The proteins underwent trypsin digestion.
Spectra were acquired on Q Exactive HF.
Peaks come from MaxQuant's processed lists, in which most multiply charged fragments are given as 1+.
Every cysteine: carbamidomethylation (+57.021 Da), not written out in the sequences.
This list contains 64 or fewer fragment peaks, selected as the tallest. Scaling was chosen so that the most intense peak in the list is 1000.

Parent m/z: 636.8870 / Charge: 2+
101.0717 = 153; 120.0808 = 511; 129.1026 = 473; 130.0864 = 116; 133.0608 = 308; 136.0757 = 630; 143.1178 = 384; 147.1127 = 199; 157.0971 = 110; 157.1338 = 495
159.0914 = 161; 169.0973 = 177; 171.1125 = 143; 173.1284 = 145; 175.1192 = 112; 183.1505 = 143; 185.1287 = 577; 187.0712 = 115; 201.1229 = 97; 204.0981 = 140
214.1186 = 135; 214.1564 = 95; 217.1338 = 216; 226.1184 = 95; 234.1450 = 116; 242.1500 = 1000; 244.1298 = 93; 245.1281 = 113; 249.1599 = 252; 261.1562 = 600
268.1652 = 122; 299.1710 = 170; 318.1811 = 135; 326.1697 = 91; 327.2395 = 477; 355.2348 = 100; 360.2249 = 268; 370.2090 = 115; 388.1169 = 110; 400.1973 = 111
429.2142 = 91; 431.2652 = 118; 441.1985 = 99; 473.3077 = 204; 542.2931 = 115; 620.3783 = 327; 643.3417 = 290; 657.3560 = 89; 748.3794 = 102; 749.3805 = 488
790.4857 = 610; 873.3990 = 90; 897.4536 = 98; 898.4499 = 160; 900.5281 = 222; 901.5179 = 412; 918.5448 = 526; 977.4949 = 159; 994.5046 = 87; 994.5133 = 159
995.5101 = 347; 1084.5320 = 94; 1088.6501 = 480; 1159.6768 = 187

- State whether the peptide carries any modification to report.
  None to report.

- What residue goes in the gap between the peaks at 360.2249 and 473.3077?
  Peak-to-peak difference 113.0828; matches leucine or isoleucine (L/I), residue mass 113.0841.

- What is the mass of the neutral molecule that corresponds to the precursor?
  1271.759 Da; that is (m/z − 1.00728) times 2.

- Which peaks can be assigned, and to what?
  {"147.1127": "y1 +K", "261.1562": "y2 +N", "360.2249": "y3 +V", "473.3077": "y4 +L", "620.3783": "y5 +F", "790.4857": "y7 +GI", "918.5448": "y8 +Q", "1088.6501": "y10 +GI", "1159.6768": "y11 +A", "185.1287": "b2 +IA", "242.1500": "b3 +G", "355.2348": "b4 +I", "129.1026": "y1-H2O", "130.0864": "y1-NH3", "244.1298": "y2-NH3", "901.5179": "y8-NH3", "157.1338": "a2", "214.1564": "a3", "327.2395": "a4", "143.1178": "int. GI-CO", "171.1125": "int. GI", "214.1186": "int. VN", "299.1710": "int. GIQ", "318.1811": "int. GIF", "370.2090": "int. AGIQ", "431.2652": "int. GIFL", "101.0717": "imm Q", "120.0808": "imm F"}

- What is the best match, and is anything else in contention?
  IAGIQGIFLVNK (99%)

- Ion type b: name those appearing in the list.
  b2, b3 and b4.

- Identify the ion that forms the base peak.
  Ion: b3. m/z: 242.1500. Corresponds to the first 3 residues (IAG), charge 1+.